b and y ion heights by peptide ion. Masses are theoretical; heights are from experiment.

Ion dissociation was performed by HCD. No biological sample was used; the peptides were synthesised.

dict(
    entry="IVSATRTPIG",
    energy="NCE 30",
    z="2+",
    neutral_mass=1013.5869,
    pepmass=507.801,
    mz_array=[213.1598,286.1761,300.1918,365.2163,543.3250,644.3726,715.4097,729.4254,802.4418,901.5101],
    intensity_array=[250,20,30,10,20,80,80,20,999,90],
    ion=["b2","y3","b3","b7++","y5","y6","y7","b7","y8","y9"]
)

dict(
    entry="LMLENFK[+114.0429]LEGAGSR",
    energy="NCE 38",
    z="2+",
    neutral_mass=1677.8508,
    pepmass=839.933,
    mz_array=[175.1190,245.1318,319.1725,358.2159,390.2096,447.2310,576.2736,689.3577,931.4955,1078.5640,1192.6069,1321.6495,1434.7335],
    intensity_array=[440,789,140,110,100,799,569,999,470,500,549,470,240],
    ion=["y1","b2","y3","b3","y4","y5","y6","y7","y8","y9","y10","y11","y12"]
)

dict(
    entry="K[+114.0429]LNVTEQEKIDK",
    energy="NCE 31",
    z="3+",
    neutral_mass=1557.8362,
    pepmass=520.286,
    mz_array=[147.1128,262.1397,335.6978,356.2292,375.2238,380.7136,445.2349,470.2722,495.7588,503.3188,545.2930,569.3406,602.3144,632.3614,649.3591,658.8564,670.3882,706.8726,760.4199,799.4308,889.4625,990.5102],
    intensity_array=[310,230,60,210,160,60,110,340,370,160,310,390,999,300,140,400,110,140,370,120,380,519],
    ion=["y1","y2","b5++","b2","y3","y6++","y7++","b3","y8++","y4","y9++","b4","y10++","y5","b10++","y11++","b5","b11++","y6","b6","y7","y8"]
)

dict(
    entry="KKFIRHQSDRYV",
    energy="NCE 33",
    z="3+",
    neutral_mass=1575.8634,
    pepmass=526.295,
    mz_array=[129.1022,257.1972,437.2507,530.7678,587.3098,639.3097,660.8440,724.8915,767.3682,904.4272],
    intensity_array=[285,36,48,36,119,24,999,833,24,12],
    ion=["b2++","b2","y3","y8++","y9++","y5","y10++","y11++","y6","y7"]
)

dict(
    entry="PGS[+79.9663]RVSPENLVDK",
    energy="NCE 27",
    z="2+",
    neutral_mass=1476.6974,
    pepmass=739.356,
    mz_array=[147.1128,262.1397,361.2082,478.1810,502.7135,559.2555,578.8196,588.3351,608.7897,662.3188,664.2814,666.3032,814.4305,890.3768,901.4625,1000.5309,1117.5038,1216.5721,1331.5991],
    intensity_array=[430,999,290,70,290,300,180,200,90,150,120,400,270,90,180,130,130,200,120],
    ion=["y1","y2","y3","b4","b9++","b10++","y10++","y5","b11++","y11++","b6","b12++","y7","b8","y8","y9","b10","b11","b12"]
)

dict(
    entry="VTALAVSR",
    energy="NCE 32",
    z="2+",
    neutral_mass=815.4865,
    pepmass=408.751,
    mz_array=[175.1190,201.1234,262.1510,272.1605,273.1739,361.2194,432.2565,456.2816,545.3406,616.3777,717.4254],
    intensity_array=[230,180,70,20,10,160,569,10,450,999,440],
    ion=["y1","b2","y2","b3","y5++","y3","y4","b5","y5","y6","y7"]
)

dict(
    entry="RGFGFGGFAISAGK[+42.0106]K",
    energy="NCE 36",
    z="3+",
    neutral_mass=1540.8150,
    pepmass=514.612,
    mz_array=[147.1128,283.1477,311.6584,317.2183,323.2001,340.1692,374.2398,418.2197,445.2769,489.2744,532.3090,565.2881,622.3096,645.3930,679.3311,716.4301,826.3995,863.4985,897.4366,1010.5207],
    intensity_array=[100,20,70,170,10,30,340,110,300,10,999,60,100,330,909,190,569,20,509,10],
    ion=["y1","b5++","b6++","y2","y6++","b7++","y3","b4","y4","y10++","y5","b5","b6","y6","b7","y7","b8","y8","b9","b10"]
)

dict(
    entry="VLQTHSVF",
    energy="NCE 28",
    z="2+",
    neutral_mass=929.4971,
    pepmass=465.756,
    mz_array=[166.0863,213.1598,265.1547,290.1661,333.6821,341.2183,352.1867,359.6796,416.2216,442.2660,489.2456,579.3250,590.2933,666.3569,718.3519,765.4254,831.4359],
    intensity_array=[899,729,50,30,160,90,30,30,110,40,350,100,350,649,999,270,649],
    ion=["y1","b2","y2","b5++","b6++","b3","y3","y6++","y7++","b4","y4","b5","y5","b6","y6","b7","y7"]
)